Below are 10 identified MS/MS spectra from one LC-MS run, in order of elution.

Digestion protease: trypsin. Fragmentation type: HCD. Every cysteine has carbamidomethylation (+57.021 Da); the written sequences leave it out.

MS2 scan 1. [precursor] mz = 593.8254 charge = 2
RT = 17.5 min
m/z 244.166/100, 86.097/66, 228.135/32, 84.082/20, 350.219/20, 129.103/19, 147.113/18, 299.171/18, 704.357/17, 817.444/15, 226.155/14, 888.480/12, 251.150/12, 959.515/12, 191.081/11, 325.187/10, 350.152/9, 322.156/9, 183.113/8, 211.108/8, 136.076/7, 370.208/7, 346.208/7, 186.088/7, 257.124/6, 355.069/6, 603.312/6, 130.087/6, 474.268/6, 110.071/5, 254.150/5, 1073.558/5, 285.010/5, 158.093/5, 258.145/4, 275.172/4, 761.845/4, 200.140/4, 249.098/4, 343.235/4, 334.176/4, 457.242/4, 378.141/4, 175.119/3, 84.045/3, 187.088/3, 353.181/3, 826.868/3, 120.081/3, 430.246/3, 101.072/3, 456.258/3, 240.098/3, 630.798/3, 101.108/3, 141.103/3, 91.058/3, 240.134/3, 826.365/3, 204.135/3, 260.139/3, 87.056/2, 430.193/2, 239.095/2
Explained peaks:
86.10 → imm. L/I
228.14 → b2
84.08 → imm. K-NH3
129.10 → y1-H2O
147.11 → y1
299.17 → b3
704.36 → y6
817.44 → y7
888.48 → y8
959.52 → y9
211.11 → b2-NH3
370.21 → b4
346.21 → y3
186.09 → int. NA
257.12 → int. NAA
603.31 → y5
130.09 → y1-NH3
474.27 → y4
1073.56 → y10
158.09 → int. NA-CO
258.15 → y2-NH3
275.17 → y2
200.14 → a2
457.24 → y4-NH3
84.05 → imm. E-H2O
353.18 → b4-NH3
101.07 → imm. Q
456.26 → y4-H2O
101.11 → imm. K
87.06 → imm. N
430.19 → int. TEQA
Candidates: {"INAALTEQAQK": 0.99}

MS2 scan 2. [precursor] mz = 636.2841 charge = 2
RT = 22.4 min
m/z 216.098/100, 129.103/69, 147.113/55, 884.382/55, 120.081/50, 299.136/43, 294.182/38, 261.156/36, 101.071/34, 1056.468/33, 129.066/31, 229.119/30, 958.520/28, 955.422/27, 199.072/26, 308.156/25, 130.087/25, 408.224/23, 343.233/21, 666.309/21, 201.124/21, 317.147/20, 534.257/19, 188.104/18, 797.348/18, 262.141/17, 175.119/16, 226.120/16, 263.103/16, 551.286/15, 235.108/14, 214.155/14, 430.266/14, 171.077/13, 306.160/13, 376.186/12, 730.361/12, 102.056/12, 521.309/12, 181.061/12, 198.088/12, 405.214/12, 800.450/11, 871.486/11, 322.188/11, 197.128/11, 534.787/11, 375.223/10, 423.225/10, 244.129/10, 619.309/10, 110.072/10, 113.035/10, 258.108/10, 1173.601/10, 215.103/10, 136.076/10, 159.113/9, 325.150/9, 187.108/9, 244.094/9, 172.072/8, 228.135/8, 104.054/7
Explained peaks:
216.10 → b2
129.10 → y1-H2O
147.11 → y1
884.38 → y7
120.08 → imm. F
299.14 → b3-H2O
294.18 → y2
101.07 → imm. Q
1056.47 → y9
955.42 → y8
199.07 → b2-NH3
130.09 → y1-NH3
666.31 → y5
317.15 → b3
534.26 → y4-NH3
188.10 → a2
797.35 → y6
551.29 → y4
102.06 → imm. E
198.09 → b2-H2O
405.21 → y3-H2O
423.23 → y3
258.11 → int. QE
244.09 → int. DQ
104.05 → imm. M
Candidates: {"TNTASMDQEFK": 0.99}

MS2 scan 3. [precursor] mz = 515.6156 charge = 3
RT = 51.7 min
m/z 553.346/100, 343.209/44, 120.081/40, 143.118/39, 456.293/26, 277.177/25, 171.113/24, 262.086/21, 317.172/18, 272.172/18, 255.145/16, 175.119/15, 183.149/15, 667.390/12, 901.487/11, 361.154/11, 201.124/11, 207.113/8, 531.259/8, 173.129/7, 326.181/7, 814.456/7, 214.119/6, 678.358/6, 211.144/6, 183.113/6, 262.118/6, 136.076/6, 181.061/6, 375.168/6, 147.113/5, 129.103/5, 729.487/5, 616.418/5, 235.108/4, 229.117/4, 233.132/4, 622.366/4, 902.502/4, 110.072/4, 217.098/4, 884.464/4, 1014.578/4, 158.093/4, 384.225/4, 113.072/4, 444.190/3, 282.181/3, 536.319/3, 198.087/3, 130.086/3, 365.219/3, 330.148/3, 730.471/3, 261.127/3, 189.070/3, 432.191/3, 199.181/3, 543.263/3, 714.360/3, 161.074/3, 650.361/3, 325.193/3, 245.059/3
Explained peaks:
553.35 → y5
343.21 → y3
120.08 → imm. F
143.12 → a2
456.29 → y4
277.18 → y5^2
171.11 → b2
262.09 → int. NM[+15.9949]
272.17 → y2
255.15 → y2-NH3
175.12 → y1
183.15 → int. PI-CO
667.39 → y6
901.49 → y8
361.15 → int. VNM[+15.9949]
201.12 → int. IS
207.11 → int. SF-CO
531.26 → b5
173.13 → int. IS-CO
326.18 → y3-NH3
814.46 → y7
214.12 → int. VN
211.14 → int. PI
183.11 → int. IS-H2O
262.12 → int. FN
375.17 → int. NM[+15.9949]I
235.11 → int. SF
233.13 → int. M[+15.9949]I-CO
217.10 → int. SF-H2O
884.46 → y8-NH3
1014.58 → y9
158.09 → y1-NH3
384.23 → b4
282.18 → int. PIA
536.32 → y5-NH3
261.13 → int. M[+15.9949]I
650.36 → y6-NH3
Candidates: {"AVVNM[+15.9949]ISFNPIAPR": 0.99}

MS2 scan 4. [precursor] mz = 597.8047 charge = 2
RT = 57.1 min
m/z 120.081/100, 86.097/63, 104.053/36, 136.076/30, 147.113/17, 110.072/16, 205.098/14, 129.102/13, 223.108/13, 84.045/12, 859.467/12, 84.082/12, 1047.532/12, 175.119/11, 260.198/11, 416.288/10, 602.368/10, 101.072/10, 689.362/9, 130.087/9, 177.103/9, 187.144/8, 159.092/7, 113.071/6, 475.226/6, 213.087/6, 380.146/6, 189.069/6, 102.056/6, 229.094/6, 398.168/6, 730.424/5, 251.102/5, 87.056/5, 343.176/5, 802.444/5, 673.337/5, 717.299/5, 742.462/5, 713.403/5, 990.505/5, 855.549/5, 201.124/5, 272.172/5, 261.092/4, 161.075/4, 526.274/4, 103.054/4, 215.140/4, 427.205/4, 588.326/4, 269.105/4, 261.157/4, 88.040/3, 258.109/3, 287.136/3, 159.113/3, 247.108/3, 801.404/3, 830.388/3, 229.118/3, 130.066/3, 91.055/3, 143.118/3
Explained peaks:
120.08 → imm. F
86.10 → imm. L/I
104.05 → imm. M
147.11 → y1
205.10 → b2
129.10 → y1-H2O
84.05 → imm. E-H2O
859.47 → y7
84.08 → imm. K-NH3
1047.53 → y9
260.20 → y2
416.29 → y4
602.37 → y5
101.07 → imm. Q
130.09 → y1-NH3
177.10 → a2
159.09 → imm. W
189.07 → int. GM
102.06 → imm. E
730.42 → y6
343.18 → int. WGV
713.40 → y6-NH3
990.51 → y8
261.09 → int. ME
161.08 → int. GM-CO
258.11 → int. EQ
Candidates: {"FGMEQWGVLK": 0.99}

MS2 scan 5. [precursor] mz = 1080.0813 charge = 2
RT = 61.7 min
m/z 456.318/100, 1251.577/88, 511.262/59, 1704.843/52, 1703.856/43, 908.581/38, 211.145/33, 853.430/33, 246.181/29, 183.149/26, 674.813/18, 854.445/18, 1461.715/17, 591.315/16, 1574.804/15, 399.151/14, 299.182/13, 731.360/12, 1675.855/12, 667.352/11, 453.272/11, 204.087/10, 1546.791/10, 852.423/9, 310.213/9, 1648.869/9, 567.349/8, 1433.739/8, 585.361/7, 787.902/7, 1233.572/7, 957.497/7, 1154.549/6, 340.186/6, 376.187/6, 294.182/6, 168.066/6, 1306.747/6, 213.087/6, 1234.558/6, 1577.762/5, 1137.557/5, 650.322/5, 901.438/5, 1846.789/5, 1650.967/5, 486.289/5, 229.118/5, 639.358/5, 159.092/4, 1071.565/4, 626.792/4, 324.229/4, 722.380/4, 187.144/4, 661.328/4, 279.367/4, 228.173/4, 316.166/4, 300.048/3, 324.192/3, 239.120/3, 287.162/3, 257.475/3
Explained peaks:
456.32 → y4
1251.58 → b12
511.26 → b5
908.58 → y8
211.15 → int. PL
853.43 → b8
246.18 → y2
183.15 → int. PL-CO
674.81 → b13^2
1461.72 → b14
1574.80 → b15
399.15 → int. PEGD
299.18 → b3
731.36 → b14^2
667.35 → b7
453.27 → int. PLLE
852.42 → b16^2
310.21 → int. PIV
567.35 → y5-H2O
585.36 → y5
787.90 → b15^2
1233.57 → b12-H2O
957.50 → b18^2
340.19 → int. LEP
213.09 → int. PD
1234.56 → b12-NH3
650.32 → b7-NH3
639.36 → a7
159.09 → imm. W
1071.57 → p-NH3^2
324.23 → int. PLL
228.17 → y2-H2O
Candidates: {"AARPDGVWPEGDPLLEPIVK": 0.99}

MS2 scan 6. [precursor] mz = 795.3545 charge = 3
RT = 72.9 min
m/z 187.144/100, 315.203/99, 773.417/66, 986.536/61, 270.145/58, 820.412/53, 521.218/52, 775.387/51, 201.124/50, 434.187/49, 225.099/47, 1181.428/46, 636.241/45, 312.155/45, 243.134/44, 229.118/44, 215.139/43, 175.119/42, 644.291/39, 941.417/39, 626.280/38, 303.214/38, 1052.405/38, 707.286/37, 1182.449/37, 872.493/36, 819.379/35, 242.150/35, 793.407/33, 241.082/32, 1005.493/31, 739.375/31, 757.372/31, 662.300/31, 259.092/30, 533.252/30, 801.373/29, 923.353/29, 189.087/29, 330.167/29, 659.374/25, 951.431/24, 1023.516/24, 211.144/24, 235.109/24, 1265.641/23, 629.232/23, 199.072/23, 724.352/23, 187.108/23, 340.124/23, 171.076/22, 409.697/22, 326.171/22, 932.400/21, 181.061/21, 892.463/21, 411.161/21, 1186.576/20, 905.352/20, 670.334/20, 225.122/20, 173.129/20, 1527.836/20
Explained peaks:
270.15 → b3-H2O
521.22 → y4
775.39 → b8
434.19 → y3
1181.43 → y10
636.24 → y5
312.16 → int. TVE-H2O
644.29 → b7-H2O
1052.41 → y9
707.29 → y6
757.37 → b8-H2O
662.30 → b7
923.35 → y8
189.09 → b2
330.17 → int. TVE
340.12 → int. DSH
171.08 → b2-H2O
411.16 → int. ADSH
905.35 → y8-H2O
Candidates: {"STVESSAILESVEEESADSHMF": 0.90}

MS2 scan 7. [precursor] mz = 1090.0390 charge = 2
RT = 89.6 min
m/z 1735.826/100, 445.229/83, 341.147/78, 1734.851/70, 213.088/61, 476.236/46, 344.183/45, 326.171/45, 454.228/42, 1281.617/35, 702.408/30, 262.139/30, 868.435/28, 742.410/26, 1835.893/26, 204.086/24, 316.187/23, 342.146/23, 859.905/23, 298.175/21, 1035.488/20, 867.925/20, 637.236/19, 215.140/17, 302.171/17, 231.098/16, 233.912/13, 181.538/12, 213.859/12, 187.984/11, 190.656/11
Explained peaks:
445.23 → b4
341.15 → int. PDQ
1734.85 → y15
213.09 → b2-H2O
476.24 → y4
344.18 → b3
326.17 → b3-H2O
454.23 → int. PDQL
1281.62 → y11
702.41 → y6
262.14 → y2
1835.89 → y16
316.19 → a3
867.93 → y15^2
215.14 → int. LT
302.17 → int. SLT
231.10 → b2
Candidates: {"[+42.0106]-TSLTPDQLSETFDLLDVDK": 0.90}

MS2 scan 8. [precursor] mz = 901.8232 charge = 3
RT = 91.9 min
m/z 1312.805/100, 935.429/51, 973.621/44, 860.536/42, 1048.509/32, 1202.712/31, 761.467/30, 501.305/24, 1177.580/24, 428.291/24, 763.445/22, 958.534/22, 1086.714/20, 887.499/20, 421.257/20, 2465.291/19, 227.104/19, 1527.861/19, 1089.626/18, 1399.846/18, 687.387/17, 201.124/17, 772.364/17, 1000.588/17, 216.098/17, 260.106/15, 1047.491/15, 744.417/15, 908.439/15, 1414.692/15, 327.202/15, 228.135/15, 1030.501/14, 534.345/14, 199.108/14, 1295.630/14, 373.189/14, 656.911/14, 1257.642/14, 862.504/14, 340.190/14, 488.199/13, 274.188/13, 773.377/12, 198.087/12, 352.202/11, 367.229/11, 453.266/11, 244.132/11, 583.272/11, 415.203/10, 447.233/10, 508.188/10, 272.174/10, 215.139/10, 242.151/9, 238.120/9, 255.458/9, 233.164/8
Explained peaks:
1312.81 → y11
935.43 → b8
973.62 → y8
860.54 → y7
1048.51 → b9
761.47 → y6
1086.71 → y9
421.26 → y3
227.10 → int. PE
1399.85 → y12
772.36 → b7
216.10 → int. QS
327.20 → int. LVN
228.14 → int. NL
1030.50 → b9-H2O
534.35 → y4
199.11 → int. PE-CO
656.91 → y11^2
340.19 → int. PEL
274.19 → y2
198.09 → int. QS-H2O
352.20 → b3
215.14 → b2
242.15 → int. LQ
Candidates: {"LTHFSADYLQQSPELLVNLLFVR": 0.99}

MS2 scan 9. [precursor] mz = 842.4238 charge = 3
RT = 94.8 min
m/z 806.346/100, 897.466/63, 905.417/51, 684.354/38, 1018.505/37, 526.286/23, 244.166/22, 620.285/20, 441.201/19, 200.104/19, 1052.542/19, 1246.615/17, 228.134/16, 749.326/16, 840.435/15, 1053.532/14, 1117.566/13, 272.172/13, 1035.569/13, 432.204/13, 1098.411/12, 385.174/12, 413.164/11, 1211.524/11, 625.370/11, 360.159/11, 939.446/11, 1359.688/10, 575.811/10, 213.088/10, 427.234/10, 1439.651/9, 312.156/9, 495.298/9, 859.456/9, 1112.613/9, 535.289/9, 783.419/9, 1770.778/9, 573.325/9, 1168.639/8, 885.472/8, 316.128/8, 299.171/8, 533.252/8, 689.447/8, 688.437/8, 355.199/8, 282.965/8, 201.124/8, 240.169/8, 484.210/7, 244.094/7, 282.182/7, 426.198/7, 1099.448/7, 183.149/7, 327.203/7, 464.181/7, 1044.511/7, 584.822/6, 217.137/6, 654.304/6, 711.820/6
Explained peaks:
897.47 → y9
684.35 → y6
244.17 → y2
1052.54 → b9
228.13 → int. GIG
840.44 → y8
939.45 → b8
312.16 → int. VPD
495.30 → b5
783.42 → y7
355.20 → y3-H2O
240.17 → a3
327.20 → int. IGGV
Candidates: {"GPIQVWEELFGSDGIGGVPDVEPK": 0.90}
Probably mixed in: AQVQVVAGTNTVLEVLVGESTCPR (3+), giving b2 200.10, y2 272.17, b3 299.17, y3 432.20, y4 533.25, y5 620.29, y6 749.33, y7 806.35, y8 905.42, y10 1117.57, y12 1359.69

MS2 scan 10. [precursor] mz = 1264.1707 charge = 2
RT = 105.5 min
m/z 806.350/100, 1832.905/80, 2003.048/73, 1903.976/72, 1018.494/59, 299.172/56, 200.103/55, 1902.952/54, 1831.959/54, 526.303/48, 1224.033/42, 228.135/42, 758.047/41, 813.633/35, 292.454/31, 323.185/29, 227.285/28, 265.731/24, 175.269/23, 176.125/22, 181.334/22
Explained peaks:
806.35 → y7
1018.49 → y9
299.17 → b3
200.10 → b2
1902.95 → y18
526.30 → b5
228.14 → int. VAG
Candidates: {"AQVQVVAGTNTVLEVLVGESTCPR": 0.90}